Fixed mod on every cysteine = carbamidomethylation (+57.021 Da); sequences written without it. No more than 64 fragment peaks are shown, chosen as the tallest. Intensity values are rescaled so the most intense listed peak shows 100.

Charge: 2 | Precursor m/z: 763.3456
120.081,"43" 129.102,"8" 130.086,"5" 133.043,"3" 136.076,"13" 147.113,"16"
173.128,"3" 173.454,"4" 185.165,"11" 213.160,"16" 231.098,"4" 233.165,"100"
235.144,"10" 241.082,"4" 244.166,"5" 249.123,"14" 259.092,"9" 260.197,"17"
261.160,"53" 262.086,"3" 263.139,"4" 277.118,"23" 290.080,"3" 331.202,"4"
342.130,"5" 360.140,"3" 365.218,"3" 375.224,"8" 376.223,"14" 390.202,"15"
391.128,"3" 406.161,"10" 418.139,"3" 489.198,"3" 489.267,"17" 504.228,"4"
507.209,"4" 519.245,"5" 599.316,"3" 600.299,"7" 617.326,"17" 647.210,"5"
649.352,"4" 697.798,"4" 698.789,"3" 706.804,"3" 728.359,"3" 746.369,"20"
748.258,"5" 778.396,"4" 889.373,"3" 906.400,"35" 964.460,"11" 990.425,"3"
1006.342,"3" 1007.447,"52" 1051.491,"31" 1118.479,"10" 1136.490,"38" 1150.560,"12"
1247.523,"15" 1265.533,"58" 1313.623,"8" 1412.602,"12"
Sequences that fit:
* IFEETCEQNDLK | very strong, 99%
Formula: C64H100N16O25S
Theoretical neutral mass: 1524.6766 Da
Precursor mass error: +0.0 ppm
Bonds covered: 11 of 11
Organism: Sulfurospirillum multivorans
Neutral mass: 1524.677 Da
Stretches of unproven order: none
Ion assignments: 147.11 -> y1; 260.20 -> y2; 375.22 -> y3; 489.27 -> y4; 617.33 -> y5; 746.37 -> y6; 906.40 -> y7; 1007.45 -> y8; 504.23 -> y8^2+; 1136.49 -> y9; 1265.53 -> y10; 1412.60 -> y11; 706.80 -> y11^2+; 261.16 -> b2; 390.20 -> b3; 519.25 -> b4; 129.10 -> y1-18; 130.09 -> y1-17; 599.32 -> y5-18; 600.30 -> y5-17; 728.36 -> y6-18; 889.37 -> y7-17; 990.43 -> y8-17; 1118.48 -> y9-18; 1247.52 -> y10-18; 697.80 -> y11-18^2+; 233.17 -> a2; 231.10 -> ET internal; 241.08 -> EE-18 internal; 249.12 -> FE-28 internal; 259.09 -> EE internal; 262.09 -> TC internal; 277.12 -> FE internal; 290.08 -> CE internal; 342.13 -> EET-18 internal; 360.14 -> EET internal; 391.13 -> ETC internal; 406.16 -> FEE internal; 418.14 -> CEQ internal; 507.21 -> FEET internal; 120.08 -> immonium F; 133.04 -> immonium C(cam)
Likely interfering peptide: VLYVSGEESSSQIK (2+), giving 213.16 -> b2; 376.22 -> b3; 649.35 -> y6; 778.40 -> y7; 964.46 -> b9; 1051.49 -> b10; 1150.56 -> y11; 1313.62 -> y12

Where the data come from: Organisms in this study: Sulfurospirillum multivorans and Sulfurospirillum cavolei NBRC 109482. Experimental condition: material: cells; extract: crude extract, short SDS gel cleanup. Protein cleavage by trypsin. Measured on Orbitrap Fusion (HCD).